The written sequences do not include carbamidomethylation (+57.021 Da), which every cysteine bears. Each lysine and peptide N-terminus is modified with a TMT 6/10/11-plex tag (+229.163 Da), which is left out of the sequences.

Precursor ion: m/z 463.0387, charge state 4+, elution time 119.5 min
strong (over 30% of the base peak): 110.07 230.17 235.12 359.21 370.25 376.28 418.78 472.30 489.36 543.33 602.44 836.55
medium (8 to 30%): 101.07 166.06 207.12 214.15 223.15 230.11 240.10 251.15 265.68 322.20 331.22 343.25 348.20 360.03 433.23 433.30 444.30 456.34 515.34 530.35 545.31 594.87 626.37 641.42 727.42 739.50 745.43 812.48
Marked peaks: 101.07 is imm(Q) | 110.07 is imm(H) | 207.12 is int. PH-CO | 223.15 is int. HL-CO | 230.11 is int. TQ | 230.17 is cleaved tag | 235.12 is int. PH | 251.15 is int. HL | 331.22 is a1 | 348.20 is int. LPH | 359.21 is b1 | 370.25 is y4(2+) | 376.28 is y1 | 418.78 is y5(2+) | 444.30 is a2 | 472.30 is b2 | 489.36 is y2 | 515.34 is a3 | 543.33 is b3 | 594.87 is y8-NH3(2+) | 602.44 is y3 | 626.37 is b4-H2O | 739.50 is y4 | 836.55 is y5
Top hit: ELATQQLPHLLK (99%)
Molecular formula: C79[13C]8H147N19[15N]2O22 | Monoisotopic mass: 1848.1239 Da | Precursor mass error: +1.0 ppm | Bonds covered: 8 of 11 | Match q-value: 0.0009 | Protein match: Protein S100-A13 (S100a13, P97352) | Protein positions: 40-51 | Protein's organism: Mus musculus | Observed mass: 1848.126 Da

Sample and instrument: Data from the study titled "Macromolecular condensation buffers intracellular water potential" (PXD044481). Organism(s): Mus musculus. Sample details: material: primary lung fibroblasts; tmt channels: control, hypoosmotic, hyperosmotic, low temperature, high temperature (duplicates) mixed in one run. The digesting enzyme was trypsin. Acquisition: HCD on Q Exactive.